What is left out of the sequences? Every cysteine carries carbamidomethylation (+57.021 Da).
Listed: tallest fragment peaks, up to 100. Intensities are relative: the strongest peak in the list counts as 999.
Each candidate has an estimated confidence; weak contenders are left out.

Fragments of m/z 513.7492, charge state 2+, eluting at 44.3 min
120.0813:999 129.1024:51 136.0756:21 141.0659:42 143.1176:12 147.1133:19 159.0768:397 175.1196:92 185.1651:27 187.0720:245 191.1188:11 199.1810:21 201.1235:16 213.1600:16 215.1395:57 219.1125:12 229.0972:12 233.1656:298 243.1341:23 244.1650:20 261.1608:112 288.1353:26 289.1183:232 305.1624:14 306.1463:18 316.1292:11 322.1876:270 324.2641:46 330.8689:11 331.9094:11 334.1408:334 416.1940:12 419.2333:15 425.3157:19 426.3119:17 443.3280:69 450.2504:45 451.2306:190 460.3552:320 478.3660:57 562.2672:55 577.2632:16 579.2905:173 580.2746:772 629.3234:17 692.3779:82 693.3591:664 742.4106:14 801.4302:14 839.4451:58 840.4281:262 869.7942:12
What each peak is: 175.12 y1 +R | 322.19 y2 +F | 451.23 y3 +Q[Deamidated] | 580.27 y4 +E | 693.36 y5 +L | 840.43 y6 +F | 187.07 b2 +DA | 334.14 b3 +F | 305.16 y2-NH3 | 562.27 y4-H2O | 316.13 b3-H2O | 159.08 a2 | 306.15 a3 | 191.12 internal AF-CO | 215.14 internal LE-CO | 219.11 internal AF | 233.17 internal FL-CO | 243.13 internal LE | 261.16 internal FL | 120.08 imm(F)
First choice: DAFLEQ[Deamidated]FR
Conf.: fairly high, 95%
Molecular formula: C47H67N11O15
Explained intensity: 76%
Cleavages seen: 6 of 7
Protein's organism: Homo sapiens
Order not fixed by the main ion series: D1-A2

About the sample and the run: The sample under study is from Homo sapiens. Digested with trypsin. Fragmented by HCD.